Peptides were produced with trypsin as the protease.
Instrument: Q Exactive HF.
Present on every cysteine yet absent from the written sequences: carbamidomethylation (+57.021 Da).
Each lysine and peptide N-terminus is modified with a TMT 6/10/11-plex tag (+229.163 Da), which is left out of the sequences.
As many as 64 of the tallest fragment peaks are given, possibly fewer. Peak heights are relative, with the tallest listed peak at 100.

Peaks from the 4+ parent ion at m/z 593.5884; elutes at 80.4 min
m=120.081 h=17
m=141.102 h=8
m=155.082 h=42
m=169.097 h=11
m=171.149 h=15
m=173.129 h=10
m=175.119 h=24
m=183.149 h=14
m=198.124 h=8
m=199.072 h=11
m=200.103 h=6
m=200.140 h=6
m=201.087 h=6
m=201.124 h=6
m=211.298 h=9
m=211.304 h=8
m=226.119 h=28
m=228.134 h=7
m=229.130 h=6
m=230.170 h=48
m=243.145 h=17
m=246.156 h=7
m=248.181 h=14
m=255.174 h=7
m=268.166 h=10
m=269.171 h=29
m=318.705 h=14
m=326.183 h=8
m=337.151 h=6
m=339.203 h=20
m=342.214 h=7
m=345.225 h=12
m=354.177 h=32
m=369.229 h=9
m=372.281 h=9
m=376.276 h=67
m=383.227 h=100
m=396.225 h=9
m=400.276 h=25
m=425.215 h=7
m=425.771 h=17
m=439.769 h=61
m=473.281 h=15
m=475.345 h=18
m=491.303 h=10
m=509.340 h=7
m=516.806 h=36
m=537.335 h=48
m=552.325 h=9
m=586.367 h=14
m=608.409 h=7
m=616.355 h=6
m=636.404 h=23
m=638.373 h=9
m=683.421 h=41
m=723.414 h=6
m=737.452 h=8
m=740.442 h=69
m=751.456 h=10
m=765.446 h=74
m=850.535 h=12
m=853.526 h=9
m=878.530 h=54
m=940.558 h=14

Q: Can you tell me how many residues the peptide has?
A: 21 amino acid residues.

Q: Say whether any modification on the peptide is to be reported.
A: None to report.

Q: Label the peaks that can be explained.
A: 175.119 -> y1, 246.156 -> y2, 345.225 -> y3, 473.281 -> y4, 586.367 -> y5, 683.421 -> y6, 342.214 -> y6²⁺, 740.442 -> y7, 853.526 -> y8, 940.558 -> y9, 400.276 -> b2, 537.335 -> b3, 269.171 -> b3²⁺, 636.404 -> b4, 318.705 -> b4²⁺, 765.446 -> b5, 383.227 -> b5²⁺, 878.530 -> b6, 439.769 -> b6²⁺, 516.806 -> b8²⁺, 552.325 -> b9²⁺, 616.355 -> b10²⁺, 229.130 -> y2-NH3, 723.414 -> y7-NH3, 372.281 -> a2, 509.340 -> a3, 608.409 -> a4, 737.452 -> a5, 850.535 -> a6, 155.082 -> int(PG), 173.129 -> int(SL-CO), 200.103 -> int(AQ), 200.140 -> int(QV-CO), 201.087 -> int(AE), 201.124 -> int(SL), 226.119 -> int(PGA), 228.134 -> int(QV), 268.166 -> int(IPG), 339.203 -> int(PLQ), 354.177 -> int(PGAQ), 396.225 -> int(GPLQ), 425.215 -> int(PGAQA), 230.170 -> cleaved tag

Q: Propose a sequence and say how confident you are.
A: GIHVEIPGAQAESLGPLQVAR
Assignment confidence: firm, 99%

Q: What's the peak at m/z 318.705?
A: The peak at m/z 318.705 comes from b4²⁺, that is, the first 4 residues (GIHV), charge 2+.